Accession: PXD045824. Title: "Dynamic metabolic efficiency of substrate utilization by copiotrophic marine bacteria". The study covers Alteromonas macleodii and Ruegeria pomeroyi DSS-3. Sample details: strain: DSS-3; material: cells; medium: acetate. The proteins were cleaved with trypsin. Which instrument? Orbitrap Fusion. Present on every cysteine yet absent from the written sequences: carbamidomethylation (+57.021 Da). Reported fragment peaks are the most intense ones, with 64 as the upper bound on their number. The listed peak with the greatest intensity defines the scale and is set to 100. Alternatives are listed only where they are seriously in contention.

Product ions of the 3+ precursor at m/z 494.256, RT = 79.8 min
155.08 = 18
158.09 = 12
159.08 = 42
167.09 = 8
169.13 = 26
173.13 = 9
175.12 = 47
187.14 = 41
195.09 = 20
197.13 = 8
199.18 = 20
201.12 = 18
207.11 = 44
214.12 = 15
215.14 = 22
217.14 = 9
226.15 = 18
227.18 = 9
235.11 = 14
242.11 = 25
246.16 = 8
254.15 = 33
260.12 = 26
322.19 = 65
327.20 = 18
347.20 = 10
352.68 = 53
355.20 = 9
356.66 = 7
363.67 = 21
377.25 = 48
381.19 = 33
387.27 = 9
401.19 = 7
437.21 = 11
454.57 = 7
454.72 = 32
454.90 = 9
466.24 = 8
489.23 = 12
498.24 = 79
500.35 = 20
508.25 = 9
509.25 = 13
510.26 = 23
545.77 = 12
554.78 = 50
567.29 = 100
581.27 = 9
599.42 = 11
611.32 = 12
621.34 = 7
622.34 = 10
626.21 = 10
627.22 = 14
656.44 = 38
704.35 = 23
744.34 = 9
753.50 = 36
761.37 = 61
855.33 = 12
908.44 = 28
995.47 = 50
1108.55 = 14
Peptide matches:
#1 TGTLLSFGHGYTAR (0.99)
Modifications: none; Molecular formula: C66H101N19O20; Matched intensity: 66%; Protein: NAD-dependent epimerase/dehydratase domain-containing protein (SPO3755, Q5LM08); Residues: 2-15; Observed mass: 1479.746 Da; Order taken from the database: T1-G2
Marked peaks:
155.08 = 18 (unassigned)
158.09 = 12 (y1-NH3)
159.08 = 42 (b2)
167.09 = 8 (internal GH-CO)
169.13 = 26 (unassigned)
173.13 = 9 (internal LS-CO)
175.12 = 47 (y1)
187.14 = 41 (internal TL-CO)
195.09 = 20 (internal GH)
197.13 = 8 (internal TL-H2O)
199.18 = 20 (internal LL-CO)
201.12 = 18 (internal LS)
207.11 = 44 (internal SF-CO)
214.12 = 15 (unassigned)
215.14 = 22 (internal TL)
217.14 = 9 (unassigned)
226.15 = 18 (unassigned)
227.18 = 9 (internal LL)
235.11 = 14 (internal SF)
242.11 = 25 (b3-H2O)
246.16 = 8 (y2)
254.15 = 33 (unassigned)
260.12 = 26 (b3)
322.19 = 65 (unassigned)
327.20 = 18 (unassigned)
347.20 = 10 (y3)
352.68 = 53 (y6++)
355.20 = 9 (b4-H2O)
356.66 = 7 (unassigned)
363.67 = 21 (unassigned)
377.25 = 48 (unassigned)
381.19 = 33 (y7++)
387.27 = 9 (unassigned)
401.19 = 7 (unassigned)
437.21 = 11 (unassigned)
454.57 = 7 (unassigned)
454.72 = 32 (y8++)
454.90 = 9 (unassigned)
466.24 = 8 (unassigned)
489.23 = 12 (y9-H2O++)
498.24 = 79 (y9++)
500.35 = 20 (unassigned)
508.25 = 9 (unassigned)
509.25 = 13 (unassigned)
510.26 = 23 (y4)
545.77 = 12 (y10-H2O++)
554.78 = 50 (y10++)
567.29 = 100 (y5)
581.27 = 9 (unassigned)
599.42 = 11 (unassigned)
611.32 = 12 (y11++)
621.34 = 7 (unassigned)
622.34 = 10 (unassigned)
626.21 = 10 (unassigned)
627.22 = 14 (unassigned)
656.44 = 38 (unassigned)
704.35 = 23 (y6)
744.34 = 9 (y7-NH3)
753.50 = 36 (unassigned)
761.37 = 61 (y7)
855.33 = 12 (unassigned)
908.44 = 28 (y8)
995.47 = 50 (y9)
1108.55 = 14 (y10)